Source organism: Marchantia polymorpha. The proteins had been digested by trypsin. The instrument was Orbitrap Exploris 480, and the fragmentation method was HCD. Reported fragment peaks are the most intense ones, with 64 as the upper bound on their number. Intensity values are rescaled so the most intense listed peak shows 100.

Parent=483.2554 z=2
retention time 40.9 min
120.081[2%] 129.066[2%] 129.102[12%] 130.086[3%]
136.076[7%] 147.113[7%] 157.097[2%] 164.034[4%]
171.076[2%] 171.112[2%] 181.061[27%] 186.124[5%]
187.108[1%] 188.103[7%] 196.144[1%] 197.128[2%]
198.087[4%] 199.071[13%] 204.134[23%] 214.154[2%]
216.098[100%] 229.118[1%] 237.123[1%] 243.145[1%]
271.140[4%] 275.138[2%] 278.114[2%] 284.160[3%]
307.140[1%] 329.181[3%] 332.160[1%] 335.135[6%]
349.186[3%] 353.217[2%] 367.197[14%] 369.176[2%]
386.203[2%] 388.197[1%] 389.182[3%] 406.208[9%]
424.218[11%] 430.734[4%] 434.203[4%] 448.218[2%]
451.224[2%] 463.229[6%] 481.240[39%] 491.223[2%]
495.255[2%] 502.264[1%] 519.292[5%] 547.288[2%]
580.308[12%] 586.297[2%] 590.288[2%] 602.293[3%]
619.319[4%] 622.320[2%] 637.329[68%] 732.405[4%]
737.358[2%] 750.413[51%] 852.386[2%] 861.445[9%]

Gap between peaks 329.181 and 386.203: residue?
The residue matching the gap of 57.022 is glycine (G), residue mass 57.021.

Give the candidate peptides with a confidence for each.
1. SQIGVGGYGK 99%

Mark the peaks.
b2: 216.098
y7: 637.329
y8: 750.413
y5: 481.240
y2: 204.134
y3: 367.197
b2-NH3: 199.071
y1-H2O: 129.102
y6: 580.308
y4: 424.218
y4-H2O: 406.208
y9-NH3: 861.445
imm Y: 136.076
y1: 147.113
a2: 188.103
int(GGYG): 335.135
y2-H2O: 186.124
int(GVGG): 271.140
b2-H2O: 198.087
y3-H2O: 349.186
y1-NH3: 130.086
b3: 329.181
int(GGY): 278.114
b4-NH3: 369.176
b4: 386.203
int(GV): 157.097
int(IG): 171.112
y2-NH3: 187.108

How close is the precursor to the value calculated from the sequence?
theoretical_mz=483.2562; error=-1.6 ppm.

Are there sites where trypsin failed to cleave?
No missed sites.